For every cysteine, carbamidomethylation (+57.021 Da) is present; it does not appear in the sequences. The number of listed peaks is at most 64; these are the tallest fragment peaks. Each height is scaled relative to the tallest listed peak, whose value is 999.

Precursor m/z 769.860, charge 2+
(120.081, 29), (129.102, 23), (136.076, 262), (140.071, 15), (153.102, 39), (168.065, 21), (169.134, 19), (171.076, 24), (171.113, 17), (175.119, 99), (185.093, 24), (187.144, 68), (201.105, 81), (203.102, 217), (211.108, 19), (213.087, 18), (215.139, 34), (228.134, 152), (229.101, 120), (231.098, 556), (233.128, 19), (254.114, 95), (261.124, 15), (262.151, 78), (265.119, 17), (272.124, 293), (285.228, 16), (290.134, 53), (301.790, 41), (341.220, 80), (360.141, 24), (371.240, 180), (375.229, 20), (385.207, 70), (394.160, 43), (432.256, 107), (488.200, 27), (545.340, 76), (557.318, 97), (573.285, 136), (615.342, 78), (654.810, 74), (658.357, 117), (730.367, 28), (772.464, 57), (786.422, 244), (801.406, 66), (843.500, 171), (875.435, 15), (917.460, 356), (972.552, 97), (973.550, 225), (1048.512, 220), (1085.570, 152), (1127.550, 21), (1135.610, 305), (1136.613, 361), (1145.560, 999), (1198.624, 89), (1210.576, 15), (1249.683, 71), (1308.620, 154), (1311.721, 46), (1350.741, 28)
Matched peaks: 1145.560 -> y9, 231.098 -> b2, 917.460 -> y7, 136.076 -> immonium Y, 786.422 -> y6, 1048.512 -> y8, 203.102 -> a2, 371.240 -> y3, 1308.620 -> y10, 573.285 -> y9++, 229.101 -> int PM, 658.357 -> y5, 175.119 -> y1, 557.318 -> y4, 201.105 -> int PM-CO, 654.810 -> y10++, 385.207 -> y6-NH3++, 394.160 -> b3, 488.200 -> int PMMQ, 360.141 -> int PMM, 1127.550 -> y9-H2O, 233.128 -> int YP-CO, 213.087 -> b2-H2O, 261.124 -> int YP
Sequence: TEYPMMQTWPVR
Confidence: 99%
Theoretical neutral mass: 1537.7058 Da
Explained intensity: 57%
Protein match: V-type proton ATPase catalytic subunit A (SMACR_07533, A0A8S8ZUJ3)
Taxon: Sordaria macrospora
Precursor neutral mass: 1537.705 Da
Stretches of unproven order: T1-E2, P10-V11
Probable second peptide in the scan: STTIYEANILGISR, charge 2, m/z 769.41; its peaks: 262.151 -> y2, 290.134 -> b3, 432.256 -> y4, 545.340 -> y5, 772.464 -> y7, 843.500 -> y8, 972.552 -> y9, 1135.610 -> y10

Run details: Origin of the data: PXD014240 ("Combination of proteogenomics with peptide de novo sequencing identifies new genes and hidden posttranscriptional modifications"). Biological source: Sordaria macrospora. Conditions of this sample: strain: R19027 (wild type); genotype: wild type; genome: PRJNA391581; material: mycelium; time: 7 days; medium: BMM liquid medium; method: trypsin digestion, pH 8. Proteins were subjected to digestion with trypsin.